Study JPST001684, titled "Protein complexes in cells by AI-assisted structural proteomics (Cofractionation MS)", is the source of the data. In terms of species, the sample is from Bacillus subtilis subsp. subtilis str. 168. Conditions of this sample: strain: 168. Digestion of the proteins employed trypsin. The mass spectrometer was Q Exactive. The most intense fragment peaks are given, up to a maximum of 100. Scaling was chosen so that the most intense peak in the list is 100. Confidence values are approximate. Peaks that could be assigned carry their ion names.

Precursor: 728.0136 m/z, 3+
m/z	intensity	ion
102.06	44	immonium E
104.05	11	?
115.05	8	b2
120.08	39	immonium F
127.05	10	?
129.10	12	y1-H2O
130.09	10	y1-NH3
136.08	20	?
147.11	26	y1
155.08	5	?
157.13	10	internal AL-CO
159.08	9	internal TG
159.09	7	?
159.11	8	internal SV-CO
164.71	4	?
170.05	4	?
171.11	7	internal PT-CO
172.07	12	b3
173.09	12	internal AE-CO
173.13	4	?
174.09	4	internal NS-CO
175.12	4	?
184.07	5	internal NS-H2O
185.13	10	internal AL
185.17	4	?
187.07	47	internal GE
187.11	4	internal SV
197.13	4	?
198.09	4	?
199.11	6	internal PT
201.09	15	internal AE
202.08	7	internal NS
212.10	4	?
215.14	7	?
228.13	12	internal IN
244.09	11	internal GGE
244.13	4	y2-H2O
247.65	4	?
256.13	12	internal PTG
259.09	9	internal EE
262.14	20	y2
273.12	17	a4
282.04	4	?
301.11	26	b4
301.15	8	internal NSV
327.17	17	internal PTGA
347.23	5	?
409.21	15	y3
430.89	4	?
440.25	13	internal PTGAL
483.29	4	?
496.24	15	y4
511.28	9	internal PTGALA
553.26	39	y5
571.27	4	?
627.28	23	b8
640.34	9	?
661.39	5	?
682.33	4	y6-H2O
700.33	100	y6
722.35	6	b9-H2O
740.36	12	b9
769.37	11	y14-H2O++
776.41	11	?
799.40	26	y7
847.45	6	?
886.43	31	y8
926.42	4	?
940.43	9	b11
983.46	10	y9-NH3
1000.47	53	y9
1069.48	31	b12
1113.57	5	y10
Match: GGGEPTGALAEEINSVFGSFDK, 0.99
Modifications: none; Formula: C95H144N24O35; Bond coverage: 16 of 21; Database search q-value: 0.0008; Neutral mass: 2181.019 Da